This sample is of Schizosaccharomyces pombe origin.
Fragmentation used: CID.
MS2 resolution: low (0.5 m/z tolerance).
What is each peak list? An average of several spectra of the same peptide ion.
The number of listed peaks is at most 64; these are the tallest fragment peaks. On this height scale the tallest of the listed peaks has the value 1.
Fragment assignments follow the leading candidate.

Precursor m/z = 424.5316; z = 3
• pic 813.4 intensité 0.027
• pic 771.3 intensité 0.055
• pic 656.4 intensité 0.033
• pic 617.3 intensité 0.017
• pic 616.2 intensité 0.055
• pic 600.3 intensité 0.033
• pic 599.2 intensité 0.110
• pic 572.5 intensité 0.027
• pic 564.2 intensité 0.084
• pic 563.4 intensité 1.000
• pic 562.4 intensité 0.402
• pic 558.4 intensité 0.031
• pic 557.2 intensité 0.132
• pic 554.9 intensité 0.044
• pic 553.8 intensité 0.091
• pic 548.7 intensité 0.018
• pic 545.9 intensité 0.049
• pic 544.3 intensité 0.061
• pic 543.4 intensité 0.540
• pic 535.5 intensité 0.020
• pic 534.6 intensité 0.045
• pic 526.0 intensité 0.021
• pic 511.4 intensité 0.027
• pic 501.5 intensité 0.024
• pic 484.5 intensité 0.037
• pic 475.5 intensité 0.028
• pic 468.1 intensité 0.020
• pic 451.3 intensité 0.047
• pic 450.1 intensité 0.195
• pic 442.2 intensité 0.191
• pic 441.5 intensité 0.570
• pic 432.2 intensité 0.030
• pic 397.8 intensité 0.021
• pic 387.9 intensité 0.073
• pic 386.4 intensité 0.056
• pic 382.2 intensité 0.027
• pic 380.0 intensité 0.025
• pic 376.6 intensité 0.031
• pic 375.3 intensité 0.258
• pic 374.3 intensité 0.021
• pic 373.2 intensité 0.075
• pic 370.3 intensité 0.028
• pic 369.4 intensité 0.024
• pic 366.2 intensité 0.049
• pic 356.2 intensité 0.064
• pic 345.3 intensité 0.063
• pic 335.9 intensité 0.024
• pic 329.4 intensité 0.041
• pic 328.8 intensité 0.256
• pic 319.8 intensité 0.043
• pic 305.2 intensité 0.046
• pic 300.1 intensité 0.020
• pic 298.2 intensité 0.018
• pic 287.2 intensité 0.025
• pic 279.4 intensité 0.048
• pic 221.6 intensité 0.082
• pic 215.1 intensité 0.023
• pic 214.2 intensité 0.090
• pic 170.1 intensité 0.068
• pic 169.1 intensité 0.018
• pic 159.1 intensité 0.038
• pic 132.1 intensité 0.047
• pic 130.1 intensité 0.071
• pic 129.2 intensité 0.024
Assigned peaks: {"221.6": "y4^2+", "305.2": "y3", "328.8": "y6^2+", "373.2": "b2", "374.3": "b2 isotope", "442.2": "y4", "450.1": "y8^2+", "543.4": "y9^2+", "557.2": "y5", "563.4": "b9^2+", "599.2": "b4-NH3", "600.3": "b4-NH3 isotope", "616.2": "b4", "617.3": "b4 isotope", "656.4": "y6", "771.3": "y7"}
Best match: WWQDVDHASK (99%)
Calculated mass: 1270.5731 Da
Bonds covered: 8 of 9
From protein: Isopentenyl-diphosphate delta-isomerase (idi1, Q10132)
Position in protein: 211-220
Taxon: Schizosaccharomyces pombe
Residues whose order the peaks leave open: A8-S9